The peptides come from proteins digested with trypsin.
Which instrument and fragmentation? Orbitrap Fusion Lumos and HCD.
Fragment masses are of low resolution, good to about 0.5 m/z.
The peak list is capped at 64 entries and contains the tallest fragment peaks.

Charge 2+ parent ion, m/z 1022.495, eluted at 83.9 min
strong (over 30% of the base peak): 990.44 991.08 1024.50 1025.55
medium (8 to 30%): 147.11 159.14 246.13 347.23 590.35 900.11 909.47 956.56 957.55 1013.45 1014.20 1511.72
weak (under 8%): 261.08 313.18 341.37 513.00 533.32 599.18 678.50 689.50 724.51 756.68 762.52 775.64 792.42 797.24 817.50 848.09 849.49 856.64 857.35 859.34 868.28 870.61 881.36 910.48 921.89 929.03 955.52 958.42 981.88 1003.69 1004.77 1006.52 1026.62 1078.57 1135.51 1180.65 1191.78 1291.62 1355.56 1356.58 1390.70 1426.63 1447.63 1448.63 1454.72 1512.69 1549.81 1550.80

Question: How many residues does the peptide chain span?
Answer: It has 17 residues.

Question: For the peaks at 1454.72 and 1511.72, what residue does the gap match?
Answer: Observed 57.00, residue mass 57.02, matched to glycine (G).

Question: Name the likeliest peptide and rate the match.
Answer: {"ALREEYFDPSM(ox)VGWTVK": 0.99}

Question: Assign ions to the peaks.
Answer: 147.11 y1, 246.13 y2, 347.23 y3, 533.32 y4, 590.35 y5, 689.50 y6, 1135.51 y10, 341.37 b3, 762.52 b6, 909.47 b7, 1024.50 b8, 1355.56 b11, 1454.72 b12, 1511.72 b13, 900.11 b15++, 1006.52 b8-H2O, 313.18 a3, 1180.65 a10, 1013.45 prec-H2O++, 159.14 Imm-W, 910.48 b7 iso1, 1025.55 b8 iso1, 1356.58 b11 iso1, 1512.69 b13 iso1